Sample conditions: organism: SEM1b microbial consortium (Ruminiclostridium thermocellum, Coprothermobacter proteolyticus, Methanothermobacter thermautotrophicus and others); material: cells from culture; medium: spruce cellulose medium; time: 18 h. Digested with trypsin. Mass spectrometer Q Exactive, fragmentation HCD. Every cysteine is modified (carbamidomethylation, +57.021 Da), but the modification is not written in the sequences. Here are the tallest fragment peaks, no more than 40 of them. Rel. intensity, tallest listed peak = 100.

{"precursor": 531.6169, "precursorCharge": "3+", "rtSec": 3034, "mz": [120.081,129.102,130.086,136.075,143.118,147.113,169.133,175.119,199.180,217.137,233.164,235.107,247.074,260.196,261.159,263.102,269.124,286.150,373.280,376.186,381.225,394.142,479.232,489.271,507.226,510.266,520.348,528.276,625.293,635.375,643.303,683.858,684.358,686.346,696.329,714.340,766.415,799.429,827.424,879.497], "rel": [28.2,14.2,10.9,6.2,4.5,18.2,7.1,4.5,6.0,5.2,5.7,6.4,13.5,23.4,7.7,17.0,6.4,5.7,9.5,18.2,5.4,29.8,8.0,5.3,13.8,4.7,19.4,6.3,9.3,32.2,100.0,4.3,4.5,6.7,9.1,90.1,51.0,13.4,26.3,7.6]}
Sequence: Q(+0.98)RIEDALMDFLLK [high]
Molecular formula: C71H117N17O22S
Calculated mass: 1591.8280 Da
Precursor error: +0.6 ppm
Matched intensity: 92%
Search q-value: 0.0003
Ions assigned:
- 147.113: y1
- 260.196: y2
- 373.280: y3
- 520.348: y4
- 635.375: y5
- 766.415: y6
- 879.497: y7
- 286.150: b2
- 528.276: b4
- 643.303: b5
- 714.340: b6
- 827.424: b7
- 129.102: y1-18
- 130.086: y1-17
- 269.124: b2-17
- 381.225: b3-18
- 510.266: b4-18
- 625.293: b5-18
- 696.329: b6-18
- 686.346: a6
- 799.429: a7
- 233.164: int(FL-28)
- 235.107: int(DF-28)
- 247.074: int(MD)
- 261.159: int(FL)
- 263.102: int(DF)
- 376.186: int(DFL)
- 394.142: int(MDF)
- 489.271: int(DFLL)
- 507.226: int(LMDF)
- 120.081: imm F